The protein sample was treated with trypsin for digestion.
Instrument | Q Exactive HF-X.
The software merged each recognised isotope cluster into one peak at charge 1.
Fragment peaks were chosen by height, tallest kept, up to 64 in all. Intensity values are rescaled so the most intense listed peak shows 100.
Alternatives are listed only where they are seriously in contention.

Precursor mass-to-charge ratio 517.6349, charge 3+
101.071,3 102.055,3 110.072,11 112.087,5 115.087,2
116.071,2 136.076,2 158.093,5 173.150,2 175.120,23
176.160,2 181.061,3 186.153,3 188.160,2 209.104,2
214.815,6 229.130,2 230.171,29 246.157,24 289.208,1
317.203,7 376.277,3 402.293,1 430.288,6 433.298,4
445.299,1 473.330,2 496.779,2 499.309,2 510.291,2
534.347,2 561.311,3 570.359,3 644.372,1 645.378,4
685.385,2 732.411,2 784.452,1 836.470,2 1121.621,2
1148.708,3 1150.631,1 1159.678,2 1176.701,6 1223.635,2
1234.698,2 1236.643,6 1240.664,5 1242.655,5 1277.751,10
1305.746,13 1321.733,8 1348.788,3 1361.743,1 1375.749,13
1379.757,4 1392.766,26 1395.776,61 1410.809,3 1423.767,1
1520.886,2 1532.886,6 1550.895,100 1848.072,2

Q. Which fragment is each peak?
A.
175.120 → y1
246.157 → y2
1121.621 → y8
561.311 → y8++
1234.698 → y9
317.203 → b1
430.288 → b2
645.378 → b4
732.411 → b5
1176.701 → b7
1305.746 → b8
158.093 → y1-NH3
229.130 → y2-NH3
499.309 → b3-H2O
1159.678 → b7-NH3
644.372 → b8-H2O++
289.208 → a1
402.293 → a2
1148.708 → a7
1277.751 → a8
1550.895 → parent
101.071 → imm. Q
102.055 → imm. E
112.087 → imm. R-NH3
230.171 → intact tag

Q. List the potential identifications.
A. (+229.16)-SLSQSSK(+229.16)EAR
Match probability: 99%

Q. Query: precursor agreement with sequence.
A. -0.1 ppm, based on a calculated m/z of 517.6349.

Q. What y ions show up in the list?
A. y1, y2, y8 and y9.

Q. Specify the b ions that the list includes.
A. b1, b2, b4, b5, b7 and b8.